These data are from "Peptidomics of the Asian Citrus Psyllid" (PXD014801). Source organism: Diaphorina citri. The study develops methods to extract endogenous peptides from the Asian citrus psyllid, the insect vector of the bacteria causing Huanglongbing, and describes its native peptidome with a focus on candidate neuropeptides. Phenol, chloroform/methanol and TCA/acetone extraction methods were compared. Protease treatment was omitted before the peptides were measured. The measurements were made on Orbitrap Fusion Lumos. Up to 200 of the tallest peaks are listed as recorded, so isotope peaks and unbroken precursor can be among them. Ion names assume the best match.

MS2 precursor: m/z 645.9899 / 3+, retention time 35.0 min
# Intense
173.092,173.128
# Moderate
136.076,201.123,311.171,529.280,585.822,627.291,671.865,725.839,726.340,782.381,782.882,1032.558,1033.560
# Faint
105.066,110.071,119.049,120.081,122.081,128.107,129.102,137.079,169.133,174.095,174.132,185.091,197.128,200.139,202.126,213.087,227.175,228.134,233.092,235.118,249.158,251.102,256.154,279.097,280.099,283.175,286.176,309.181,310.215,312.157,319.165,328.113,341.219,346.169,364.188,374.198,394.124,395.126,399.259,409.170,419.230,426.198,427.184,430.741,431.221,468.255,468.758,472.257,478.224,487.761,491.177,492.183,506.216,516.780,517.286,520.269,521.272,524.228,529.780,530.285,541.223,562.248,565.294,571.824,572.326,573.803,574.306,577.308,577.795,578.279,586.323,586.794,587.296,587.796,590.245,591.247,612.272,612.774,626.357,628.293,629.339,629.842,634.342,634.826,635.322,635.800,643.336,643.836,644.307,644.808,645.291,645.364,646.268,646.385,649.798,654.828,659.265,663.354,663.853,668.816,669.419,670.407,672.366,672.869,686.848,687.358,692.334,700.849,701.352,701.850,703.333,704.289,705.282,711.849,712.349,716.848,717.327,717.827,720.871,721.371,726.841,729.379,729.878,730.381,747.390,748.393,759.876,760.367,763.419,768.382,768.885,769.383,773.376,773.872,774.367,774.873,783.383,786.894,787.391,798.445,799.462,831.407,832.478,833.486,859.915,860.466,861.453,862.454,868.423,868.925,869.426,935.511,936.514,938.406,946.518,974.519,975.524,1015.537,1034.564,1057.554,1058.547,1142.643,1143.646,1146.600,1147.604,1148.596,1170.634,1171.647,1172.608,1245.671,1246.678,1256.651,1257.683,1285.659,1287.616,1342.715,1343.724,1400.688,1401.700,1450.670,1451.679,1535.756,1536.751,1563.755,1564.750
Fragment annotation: 173.092 y(2) +PG, 286.176 y(3) +I, 798.445 y(7), 935.511 y(8) +H, 468.255 y(8)^2, 1032.558 y(9) +P, 516.780 y(9)^2, 1146.600 y(10) +N, 573.803 y(10)^2, 1245.671 y(11) +V, 1342.715 y(12) +P, 671.865 y(12)^2, 729.379 y(13)^2 +D, 786.894 y(14)^2 +D, 868.423 y(15)^2 +Y, 201.123 b(2) +SI, 364.188 b(3) +Y, 1015.537 y(9)-NH3, 565.294 y(10)-NH3^2, 663.354 y(12)-NH3^2, 720.871 y(13)-NH3^2, 859.915 y(15)-NH3^2, 703.333 b(12)-H2O^2, 759.876 b(13)-H2O^2, 760.367 b(13)-NH3^2, 173.128 a(2), 169.133 int. PV-CO, 185.091 int. DP-CO, 197.128 int. PV, 200.139 int. IN-CO, 213.087 int. DP, 228.134 int. IN, 235.118 int. PH, 251.102 int. YD-CO, 279.097 int. YD, 311.171 int. PVN, 312.157 int. DPV, 328.113 int. DDP, 341.219 int. INI, 394.124 int. YDD, 426.198 int. DPVN, 427.184 int. DDPV, 491.177 int. YDDP, 747.390 int. PHERIN, 110.071 immonium H, 136.076 immonium Y, 137.079 immonium Y+i, 174.095 y(2)+i, 174.132 a(2)+i, 202.126 b(2)+i, 280.099 int. YD+i, 395.126 int. YDD+i, 468.758 y(8)^2+i, 492.183 int. YDDP+i, 517.286 y(9)^2+i, 574.306 y(10)^2+i, 663.853 y(12)-NH3^2+i, 672.366 y(12)^2+i, 672.869 y(12)^2+2i, 721.371 y(13)-NH3^2+i, 729.878 y(13)^2+i, 730.381 y(13)^2+2i, 748.393 int. PHERIN+i, 787.391 y(14)^2+i, 868.925 y(15)^2+i, 869.426 y(15)^2+2i, 936.514 y(8)+i, 1033.560 y(9)+i, 1034.564 y(9)+2i, 1147.604 y(10)+i, 1246.678 y(11)+i, 1343.724 y(12)+i
First choice: SIYDDPVNPHERINIPG
Estimated confidence: confident
Next best: n/a
Modified residues: none | Elemental formula: C85H130N24O28 | Calculated mass: 1934.9486 Da | Matched intensity: 57% | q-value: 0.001 | Measured neutral mass: 1934.948 Da | Order not fixed by the main ion series: S1-I2, E11-N14, P16-G17